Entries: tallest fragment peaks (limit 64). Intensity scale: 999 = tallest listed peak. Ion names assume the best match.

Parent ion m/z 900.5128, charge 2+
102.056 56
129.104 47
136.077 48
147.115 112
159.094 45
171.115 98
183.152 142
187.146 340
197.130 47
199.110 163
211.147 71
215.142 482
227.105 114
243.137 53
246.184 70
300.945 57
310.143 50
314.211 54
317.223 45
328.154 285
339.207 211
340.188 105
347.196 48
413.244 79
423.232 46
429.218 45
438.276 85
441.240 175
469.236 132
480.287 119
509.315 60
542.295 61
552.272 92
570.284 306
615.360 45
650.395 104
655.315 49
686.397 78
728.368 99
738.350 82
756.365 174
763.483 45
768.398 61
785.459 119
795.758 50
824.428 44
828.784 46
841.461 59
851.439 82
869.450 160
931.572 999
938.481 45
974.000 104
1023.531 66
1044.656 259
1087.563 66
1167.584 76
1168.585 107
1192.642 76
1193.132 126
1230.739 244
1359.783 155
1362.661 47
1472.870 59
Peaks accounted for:
102.056	immonium E
129.104	y1-H2O+
136.077	immonium Y
147.115	y1+
159.094	immonium W
171.115	a2+
183.152	internal LP-CO
199.110	b2+
211.147	internal LP
215.142	internal EL-CO
227.105	internal PE
243.137	internal EL
246.184	y2+
310.143	b3-H2O+
317.223	y3+
328.154	b3+
339.207	internal PAIG
340.188	internal PEL
413.244	a4+
423.232	b4-H2O+
429.218	internal LEW
441.240	b4+
469.236	internal PELE
480.287	y4+
552.272	b5-H2O+
570.284	b5+
615.360	internal PAIGIY
650.395	y6+
655.315	internal PELEW
728.368	a6+
738.350	b6-H2O+
756.365	b6+
763.483	y7+
768.398	internal PELEWL
841.461	a7+
851.439	b7-H2O+
869.450	b7+
931.572	y9+
1044.656	y10+
1230.739	y11+
1359.783	y12+
1472.870	y13+
Likeliest peptide: TPELEWLPAIGIYAVK, probability 0.99
Precursor mass error: +13.4 ppm; Share of listed intensity explained: 77%; Bonds covered: 12 of 15; Source protein: Riboflavin biosynthesis protein (ribF, A0AB35FX49); Species: Leuconostoc gelidum; Measured neutral mass: 1799.011 Da; Residues whose order the peaks leave open: T1-P2, P8-A9, G11-I12

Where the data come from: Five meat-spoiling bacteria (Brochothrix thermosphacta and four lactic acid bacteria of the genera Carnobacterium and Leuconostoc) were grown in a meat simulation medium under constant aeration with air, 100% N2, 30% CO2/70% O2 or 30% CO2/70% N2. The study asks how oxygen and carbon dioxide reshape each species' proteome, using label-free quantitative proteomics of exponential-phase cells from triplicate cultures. Digest: trypsin. The peptide ions were fragmented by HCD; the mass spectrometer was Q Exactive HF-X.